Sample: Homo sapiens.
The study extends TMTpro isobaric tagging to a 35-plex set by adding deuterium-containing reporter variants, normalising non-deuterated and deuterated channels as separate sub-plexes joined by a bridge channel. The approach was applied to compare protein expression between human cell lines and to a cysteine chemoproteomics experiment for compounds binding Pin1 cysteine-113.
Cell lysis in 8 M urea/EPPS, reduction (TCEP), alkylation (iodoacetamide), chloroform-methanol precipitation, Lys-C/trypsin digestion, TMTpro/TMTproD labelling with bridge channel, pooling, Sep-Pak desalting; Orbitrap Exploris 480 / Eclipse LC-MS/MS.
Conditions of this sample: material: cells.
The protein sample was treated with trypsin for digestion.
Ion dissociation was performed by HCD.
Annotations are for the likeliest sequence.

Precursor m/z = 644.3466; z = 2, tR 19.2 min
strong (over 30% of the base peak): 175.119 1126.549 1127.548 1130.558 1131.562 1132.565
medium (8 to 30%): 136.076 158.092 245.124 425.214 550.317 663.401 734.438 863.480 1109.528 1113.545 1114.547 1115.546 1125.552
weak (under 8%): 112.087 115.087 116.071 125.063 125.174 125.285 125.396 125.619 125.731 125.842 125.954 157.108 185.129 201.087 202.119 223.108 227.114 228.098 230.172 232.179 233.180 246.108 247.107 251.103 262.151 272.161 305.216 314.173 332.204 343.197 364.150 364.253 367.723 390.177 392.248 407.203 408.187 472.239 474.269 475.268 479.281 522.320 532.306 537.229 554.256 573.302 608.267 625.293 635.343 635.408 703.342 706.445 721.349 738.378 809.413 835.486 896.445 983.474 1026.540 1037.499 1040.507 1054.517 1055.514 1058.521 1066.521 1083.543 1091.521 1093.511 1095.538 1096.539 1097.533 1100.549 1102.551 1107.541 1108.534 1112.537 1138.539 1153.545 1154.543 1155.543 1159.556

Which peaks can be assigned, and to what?
175.119 [y1 +R]; 262.151 [y2 +S]; 425.214 [y3 +Y]; 554.256 [y4 +E]; 625.293 [y5 +A]; 738.378 [y6 +L]; 809.413 [y7 +A]; 896.445 [y8 +S]; 392.248 [b1 +[+304.2071]-S]; 479.281 [b2 +S]; 550.317 [b3 +A]; 663.401 [b4 +L]; 734.438 [b5 +A]; 863.480 [b6 +E]; 1026.540 [b7 +Y]; 157.108 [y1-H2O]; 158.092 [y1-NH3]; 245.124 [y2-NH3]; 407.203 [y3-H2O]; 408.187 [y3-NH3]; 537.229 [y4-NH3]; 608.267 [y5-NH3]; 721.349 [y6-NH3]; 532.306 [b3-H2O]; 364.253 [a1]; 522.320 [a3]; 635.408 [a4]; 706.445 [a5]; 835.486 [a6]; 635.343 [precursor-H2O^2+]; 272.161 [internal SAL]; 314.173 [internal LAE]; 343.197 [internal SALA]; 364.150 [internal AEY]; 112.087 [imm R-NH3]; 136.076 [imm Y]; 305.216 [intact tag]

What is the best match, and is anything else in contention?
  [+304.2071]-SSALAEYSR: 0.99

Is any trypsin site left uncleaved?
No.

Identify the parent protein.
Nonsense-mediated mRNA decay factor SMG9 (SMG9, Q9H0W8), residues 509 to 517.